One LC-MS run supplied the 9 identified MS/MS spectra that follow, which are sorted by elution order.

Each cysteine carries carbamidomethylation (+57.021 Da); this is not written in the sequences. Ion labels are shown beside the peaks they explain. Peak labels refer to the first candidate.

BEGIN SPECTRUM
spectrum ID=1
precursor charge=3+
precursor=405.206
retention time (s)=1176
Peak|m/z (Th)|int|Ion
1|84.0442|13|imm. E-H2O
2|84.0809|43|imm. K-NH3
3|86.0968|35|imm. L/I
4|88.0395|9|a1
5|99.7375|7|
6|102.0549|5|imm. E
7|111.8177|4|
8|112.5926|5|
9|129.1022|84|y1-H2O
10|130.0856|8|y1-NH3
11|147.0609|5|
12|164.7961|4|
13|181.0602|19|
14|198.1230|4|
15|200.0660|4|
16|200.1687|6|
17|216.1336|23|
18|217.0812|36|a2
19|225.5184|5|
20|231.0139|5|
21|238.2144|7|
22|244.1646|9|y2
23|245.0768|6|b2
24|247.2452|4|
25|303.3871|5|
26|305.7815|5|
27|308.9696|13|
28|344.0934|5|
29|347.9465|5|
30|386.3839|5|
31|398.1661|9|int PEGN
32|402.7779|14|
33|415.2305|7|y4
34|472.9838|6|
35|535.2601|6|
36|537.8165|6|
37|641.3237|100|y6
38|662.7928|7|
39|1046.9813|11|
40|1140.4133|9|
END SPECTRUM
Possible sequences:
1. DELSKPEGNPK, fairly high, 90%
Backbone bonds with an ion: 4 of 10
Neutral mass: 1212.596 Da

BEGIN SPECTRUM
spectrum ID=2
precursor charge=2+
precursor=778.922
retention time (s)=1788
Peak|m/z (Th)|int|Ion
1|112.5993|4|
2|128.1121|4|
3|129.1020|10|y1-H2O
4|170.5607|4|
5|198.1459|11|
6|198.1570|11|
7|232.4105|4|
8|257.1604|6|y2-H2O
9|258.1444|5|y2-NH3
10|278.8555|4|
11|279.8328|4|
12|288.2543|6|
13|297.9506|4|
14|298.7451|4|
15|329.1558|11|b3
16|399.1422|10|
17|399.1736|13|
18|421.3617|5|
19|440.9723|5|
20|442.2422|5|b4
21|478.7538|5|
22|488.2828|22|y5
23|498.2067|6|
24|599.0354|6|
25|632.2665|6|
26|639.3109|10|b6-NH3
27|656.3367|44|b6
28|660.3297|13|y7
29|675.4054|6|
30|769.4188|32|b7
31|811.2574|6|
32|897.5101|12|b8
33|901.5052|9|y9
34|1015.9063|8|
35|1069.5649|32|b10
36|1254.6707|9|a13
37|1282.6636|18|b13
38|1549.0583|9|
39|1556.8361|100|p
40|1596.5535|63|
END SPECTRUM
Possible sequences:
1. RGDIVDIKGDGGVQK, high, 99%
Backbone bonds with an ion: 7 of 14
Neutral mass: 1555.829 Da

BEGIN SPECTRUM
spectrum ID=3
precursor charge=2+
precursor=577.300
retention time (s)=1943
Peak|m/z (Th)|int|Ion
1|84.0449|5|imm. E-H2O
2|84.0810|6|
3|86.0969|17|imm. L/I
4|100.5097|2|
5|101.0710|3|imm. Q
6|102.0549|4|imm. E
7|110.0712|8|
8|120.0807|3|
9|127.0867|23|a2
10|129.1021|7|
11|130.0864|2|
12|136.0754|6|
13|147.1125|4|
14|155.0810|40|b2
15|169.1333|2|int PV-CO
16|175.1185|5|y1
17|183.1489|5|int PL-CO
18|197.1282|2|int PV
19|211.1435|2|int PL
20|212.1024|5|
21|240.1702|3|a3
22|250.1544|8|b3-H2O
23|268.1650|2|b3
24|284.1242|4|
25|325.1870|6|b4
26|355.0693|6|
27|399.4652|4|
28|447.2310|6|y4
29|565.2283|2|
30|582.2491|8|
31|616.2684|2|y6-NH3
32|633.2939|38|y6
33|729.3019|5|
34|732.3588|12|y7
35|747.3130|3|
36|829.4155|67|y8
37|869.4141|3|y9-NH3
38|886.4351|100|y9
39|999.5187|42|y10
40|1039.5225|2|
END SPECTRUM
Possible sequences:
1. GPLGPVGEQGSR, high, 99%
Backbone bonds with an ion: 7 of 11
Neutral mass: 1152.585 Da

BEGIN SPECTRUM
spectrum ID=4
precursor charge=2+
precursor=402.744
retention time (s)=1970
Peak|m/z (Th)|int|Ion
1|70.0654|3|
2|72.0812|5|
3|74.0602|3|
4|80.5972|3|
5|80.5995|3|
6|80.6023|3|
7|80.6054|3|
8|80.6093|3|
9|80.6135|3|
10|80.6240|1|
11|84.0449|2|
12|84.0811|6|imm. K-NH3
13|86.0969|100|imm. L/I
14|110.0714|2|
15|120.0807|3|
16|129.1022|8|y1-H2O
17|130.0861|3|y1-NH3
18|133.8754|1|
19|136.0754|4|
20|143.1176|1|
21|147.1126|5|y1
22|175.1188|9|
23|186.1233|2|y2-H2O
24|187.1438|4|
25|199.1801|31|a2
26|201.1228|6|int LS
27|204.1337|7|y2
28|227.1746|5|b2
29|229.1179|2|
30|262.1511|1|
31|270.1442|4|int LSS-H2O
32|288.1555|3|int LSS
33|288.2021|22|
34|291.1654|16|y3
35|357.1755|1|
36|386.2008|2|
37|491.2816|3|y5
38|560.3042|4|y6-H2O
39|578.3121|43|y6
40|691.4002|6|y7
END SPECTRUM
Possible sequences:
1. LLSSLSGK, high, 99%
Backbone bonds with an ion: 6 of 7
Neutral mass: 803.473 Da

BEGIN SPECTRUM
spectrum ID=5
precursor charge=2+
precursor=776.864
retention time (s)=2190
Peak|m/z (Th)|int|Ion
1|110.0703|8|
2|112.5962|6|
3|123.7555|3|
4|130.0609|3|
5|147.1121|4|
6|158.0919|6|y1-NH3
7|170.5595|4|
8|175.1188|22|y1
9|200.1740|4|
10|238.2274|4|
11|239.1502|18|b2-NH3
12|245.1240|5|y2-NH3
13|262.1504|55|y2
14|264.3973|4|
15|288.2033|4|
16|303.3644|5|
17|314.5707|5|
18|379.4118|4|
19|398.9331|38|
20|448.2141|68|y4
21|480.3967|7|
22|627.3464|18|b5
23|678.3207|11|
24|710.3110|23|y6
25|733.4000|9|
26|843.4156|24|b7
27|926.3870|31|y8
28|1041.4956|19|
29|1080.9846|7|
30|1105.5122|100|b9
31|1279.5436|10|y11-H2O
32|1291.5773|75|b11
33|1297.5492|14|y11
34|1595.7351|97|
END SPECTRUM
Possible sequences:
1. VRELESEFDGESR, high, 99%
Backbone bonds with an ion: 6 of 12
Neutral mass: 1551.713 Da

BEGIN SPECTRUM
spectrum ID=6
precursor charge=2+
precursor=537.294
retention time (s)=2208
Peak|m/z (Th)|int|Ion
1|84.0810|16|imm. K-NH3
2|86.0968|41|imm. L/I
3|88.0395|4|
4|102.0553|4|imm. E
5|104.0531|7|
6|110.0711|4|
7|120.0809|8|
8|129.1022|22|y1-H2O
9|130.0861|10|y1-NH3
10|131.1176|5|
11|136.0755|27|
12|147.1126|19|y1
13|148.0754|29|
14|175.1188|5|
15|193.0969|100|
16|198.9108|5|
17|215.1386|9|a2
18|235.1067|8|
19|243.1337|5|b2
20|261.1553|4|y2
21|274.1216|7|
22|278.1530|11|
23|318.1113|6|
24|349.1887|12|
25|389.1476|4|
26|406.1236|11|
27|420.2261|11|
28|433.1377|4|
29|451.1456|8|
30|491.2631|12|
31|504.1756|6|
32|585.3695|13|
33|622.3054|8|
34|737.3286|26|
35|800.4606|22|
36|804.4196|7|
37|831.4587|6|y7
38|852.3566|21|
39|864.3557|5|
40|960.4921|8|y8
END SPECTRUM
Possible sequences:
1. IELENTINK, high, 99%
Backbone bonds with an ion: 4 of 8
Neutral mass: 1072.573 Da

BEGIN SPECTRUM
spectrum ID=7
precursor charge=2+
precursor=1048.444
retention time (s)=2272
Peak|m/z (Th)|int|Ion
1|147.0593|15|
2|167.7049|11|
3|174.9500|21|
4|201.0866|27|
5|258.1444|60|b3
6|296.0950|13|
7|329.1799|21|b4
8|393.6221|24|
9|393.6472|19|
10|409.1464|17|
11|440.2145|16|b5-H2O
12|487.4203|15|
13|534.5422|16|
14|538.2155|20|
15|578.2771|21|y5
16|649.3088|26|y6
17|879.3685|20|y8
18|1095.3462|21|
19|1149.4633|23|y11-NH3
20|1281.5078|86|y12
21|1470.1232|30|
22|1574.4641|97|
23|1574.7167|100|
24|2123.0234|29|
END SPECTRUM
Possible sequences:
1. SAVAELDEDGTEDDASQDTK, fairly high, 90%
Backbone bonds with an ion: 6 of 19
Neutral mass: 2094.873 Da

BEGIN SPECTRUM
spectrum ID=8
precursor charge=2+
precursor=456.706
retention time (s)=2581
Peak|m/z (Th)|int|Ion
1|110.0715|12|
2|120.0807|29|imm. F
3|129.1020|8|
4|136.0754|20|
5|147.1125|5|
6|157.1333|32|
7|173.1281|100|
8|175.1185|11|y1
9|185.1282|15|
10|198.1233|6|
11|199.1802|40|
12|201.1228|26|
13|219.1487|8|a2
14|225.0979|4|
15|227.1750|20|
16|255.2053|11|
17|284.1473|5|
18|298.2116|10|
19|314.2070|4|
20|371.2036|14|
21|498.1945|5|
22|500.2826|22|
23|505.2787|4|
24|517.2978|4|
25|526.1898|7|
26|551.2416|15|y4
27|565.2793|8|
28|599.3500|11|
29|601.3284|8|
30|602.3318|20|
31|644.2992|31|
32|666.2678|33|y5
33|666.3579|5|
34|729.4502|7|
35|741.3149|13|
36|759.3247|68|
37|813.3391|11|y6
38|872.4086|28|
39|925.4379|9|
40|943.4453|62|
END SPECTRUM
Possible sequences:
1. VFDMMNR, fairly high, 90%
Backbone bonds with an ion: 4 of 6
Neutral mass: 911.397 Da
Further peaks fit a co-eluting peptide: SILIAIDGSEHSK, charge 3, m/z 457.25; its peaks: 147.1125 [y1], 201.1228 [b2], 314.2070 [b3], 371.2036 [y3], 644.2992 [y6], 759.3247 [y7], 872.4086 [y8], 943.4453 [y9]

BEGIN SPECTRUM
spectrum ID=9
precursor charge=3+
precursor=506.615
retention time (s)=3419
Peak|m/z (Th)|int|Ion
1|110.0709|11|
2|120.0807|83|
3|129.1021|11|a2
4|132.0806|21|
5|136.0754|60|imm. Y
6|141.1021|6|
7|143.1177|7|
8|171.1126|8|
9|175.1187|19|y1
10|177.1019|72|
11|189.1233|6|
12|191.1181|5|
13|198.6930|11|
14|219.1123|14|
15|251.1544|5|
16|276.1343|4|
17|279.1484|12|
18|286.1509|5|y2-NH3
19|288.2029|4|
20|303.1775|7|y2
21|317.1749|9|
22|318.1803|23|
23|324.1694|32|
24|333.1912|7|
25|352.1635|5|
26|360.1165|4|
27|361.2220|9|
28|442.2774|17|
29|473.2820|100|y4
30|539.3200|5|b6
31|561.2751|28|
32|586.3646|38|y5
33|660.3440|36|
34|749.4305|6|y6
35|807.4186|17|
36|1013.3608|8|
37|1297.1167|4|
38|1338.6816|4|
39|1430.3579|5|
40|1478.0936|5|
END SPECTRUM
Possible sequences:
1. VGPTLAETYIGIQR, fairly high, 90%
Backbone bonds with an ion: 6 of 13
Neutral mass: 1516.823 Da

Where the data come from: Biological source: Schistosoma mansoni. Sample details: material: esophageal fragment of adult worm; time: adult, 45 days after mouse infection. Digestion: trypsin. The mass spectrometer was Q Exactive HF.